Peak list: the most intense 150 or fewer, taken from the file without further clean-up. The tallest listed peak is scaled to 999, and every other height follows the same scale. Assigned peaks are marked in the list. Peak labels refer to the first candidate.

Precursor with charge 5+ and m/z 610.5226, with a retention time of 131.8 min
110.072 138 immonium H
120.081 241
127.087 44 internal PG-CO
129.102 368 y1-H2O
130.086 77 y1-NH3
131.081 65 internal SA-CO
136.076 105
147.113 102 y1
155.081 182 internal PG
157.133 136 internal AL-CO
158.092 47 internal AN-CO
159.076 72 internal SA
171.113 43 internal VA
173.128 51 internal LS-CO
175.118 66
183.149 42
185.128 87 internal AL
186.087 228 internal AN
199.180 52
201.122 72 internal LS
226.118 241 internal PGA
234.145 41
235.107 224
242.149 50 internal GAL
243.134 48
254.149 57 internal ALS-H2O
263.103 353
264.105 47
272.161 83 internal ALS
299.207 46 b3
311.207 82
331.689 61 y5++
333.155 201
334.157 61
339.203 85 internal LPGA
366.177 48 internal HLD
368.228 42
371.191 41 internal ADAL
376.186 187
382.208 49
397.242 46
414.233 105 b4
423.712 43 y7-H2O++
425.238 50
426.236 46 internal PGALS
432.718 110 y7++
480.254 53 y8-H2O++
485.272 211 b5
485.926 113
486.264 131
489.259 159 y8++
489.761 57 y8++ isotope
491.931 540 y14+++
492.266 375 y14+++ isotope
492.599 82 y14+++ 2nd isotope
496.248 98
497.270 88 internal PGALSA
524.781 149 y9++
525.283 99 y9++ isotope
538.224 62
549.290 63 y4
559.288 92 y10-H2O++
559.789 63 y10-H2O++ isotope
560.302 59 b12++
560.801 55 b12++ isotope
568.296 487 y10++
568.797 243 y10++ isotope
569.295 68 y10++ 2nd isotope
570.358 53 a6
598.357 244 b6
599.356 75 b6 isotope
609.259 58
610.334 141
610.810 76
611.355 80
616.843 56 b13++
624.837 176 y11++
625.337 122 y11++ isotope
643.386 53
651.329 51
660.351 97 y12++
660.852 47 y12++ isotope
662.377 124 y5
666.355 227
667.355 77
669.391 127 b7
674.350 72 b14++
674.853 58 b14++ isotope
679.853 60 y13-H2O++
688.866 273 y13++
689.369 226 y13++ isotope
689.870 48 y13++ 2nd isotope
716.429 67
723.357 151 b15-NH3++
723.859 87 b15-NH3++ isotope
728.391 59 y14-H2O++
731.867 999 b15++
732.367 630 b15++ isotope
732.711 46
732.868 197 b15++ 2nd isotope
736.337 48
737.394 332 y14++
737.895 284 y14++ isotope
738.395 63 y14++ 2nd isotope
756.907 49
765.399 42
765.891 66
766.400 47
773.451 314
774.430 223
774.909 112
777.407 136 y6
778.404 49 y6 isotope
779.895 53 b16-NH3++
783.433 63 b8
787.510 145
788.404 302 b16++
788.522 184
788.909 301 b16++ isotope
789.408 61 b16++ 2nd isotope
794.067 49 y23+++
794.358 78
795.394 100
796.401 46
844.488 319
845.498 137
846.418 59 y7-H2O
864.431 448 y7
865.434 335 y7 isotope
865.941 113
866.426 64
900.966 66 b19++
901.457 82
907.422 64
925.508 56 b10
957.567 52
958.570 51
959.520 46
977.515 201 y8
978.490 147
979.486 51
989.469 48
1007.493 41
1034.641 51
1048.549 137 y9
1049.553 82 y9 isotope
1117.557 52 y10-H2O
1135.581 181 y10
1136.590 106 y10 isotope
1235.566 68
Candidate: KVADALANAAGHLDDLPGALSALSDLHAH[Carbamidomethyl]K
ID confidence: doubtful, 35%
Other contenders: KVADALANAAGHLDDLPGALSALSDLH[Carbamidomethyl]AHK, doubtful, 35%
Too few site-determining ions to place the modification firmly.
Precursor neutral mass: 3047.577 Da

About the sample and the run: The sample comes from Mus musculus. Peptides were generated by digestion with trypsin.